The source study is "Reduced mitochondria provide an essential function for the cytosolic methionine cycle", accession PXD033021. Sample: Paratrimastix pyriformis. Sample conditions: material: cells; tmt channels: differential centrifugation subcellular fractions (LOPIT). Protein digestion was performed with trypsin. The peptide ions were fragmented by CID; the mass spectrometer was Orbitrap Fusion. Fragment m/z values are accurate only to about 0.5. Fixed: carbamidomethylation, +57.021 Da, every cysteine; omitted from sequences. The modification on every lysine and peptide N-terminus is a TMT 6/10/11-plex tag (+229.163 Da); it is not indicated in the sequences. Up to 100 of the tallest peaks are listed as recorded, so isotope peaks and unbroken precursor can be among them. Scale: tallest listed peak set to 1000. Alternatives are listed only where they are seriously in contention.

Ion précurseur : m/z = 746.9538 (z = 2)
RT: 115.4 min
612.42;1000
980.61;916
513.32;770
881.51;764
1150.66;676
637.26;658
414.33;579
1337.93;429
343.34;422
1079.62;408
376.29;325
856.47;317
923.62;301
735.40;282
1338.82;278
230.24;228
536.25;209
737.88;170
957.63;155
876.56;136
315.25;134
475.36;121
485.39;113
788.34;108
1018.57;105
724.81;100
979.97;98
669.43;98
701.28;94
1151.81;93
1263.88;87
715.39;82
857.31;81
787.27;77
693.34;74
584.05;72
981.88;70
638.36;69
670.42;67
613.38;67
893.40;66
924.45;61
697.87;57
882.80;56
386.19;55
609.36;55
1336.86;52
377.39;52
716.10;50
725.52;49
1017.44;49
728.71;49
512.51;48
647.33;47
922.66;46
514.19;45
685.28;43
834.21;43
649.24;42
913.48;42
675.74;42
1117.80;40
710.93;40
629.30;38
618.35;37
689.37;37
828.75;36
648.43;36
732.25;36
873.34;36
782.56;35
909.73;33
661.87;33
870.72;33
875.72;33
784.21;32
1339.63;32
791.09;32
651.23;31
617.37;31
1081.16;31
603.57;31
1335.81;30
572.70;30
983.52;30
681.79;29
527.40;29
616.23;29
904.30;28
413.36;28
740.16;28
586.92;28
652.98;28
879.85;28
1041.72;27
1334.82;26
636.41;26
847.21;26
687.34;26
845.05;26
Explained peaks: 315.25: a1, 343.34: b1, 376.29: y1, 377.39: y1 isotope, 414.33: b2, 485.39: a3, 513.32: b3, 514.19: b3 isotope, 536.25: y2, 612.42: b4, 613.38: b4 isotope, 637.26: y3, 638.36: y3 isotope, 725.52: b5-H2O, 737.88: p-H2O++, 856.47: b6, 857.31: b6 isotope, 881.51: y5, 957.63: b7, 980.61: y6, 1079.62: y7, 1150.66: y8, 1151.81: y8 isotope
Ranking:
1. IAVVMITCK [99%]
Modified residues: only the fixed ones | Calculated mass: 1491.8923 Da | Precursor error: +0.5 ppm | Share of listed intensity explained: 62% | Cleavages seen: 7 of 8 | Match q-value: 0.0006 | Species: Paratrimastix pyriformis | Observed mass: 1491.893 Da | Order not shown by the fragments: M5-I6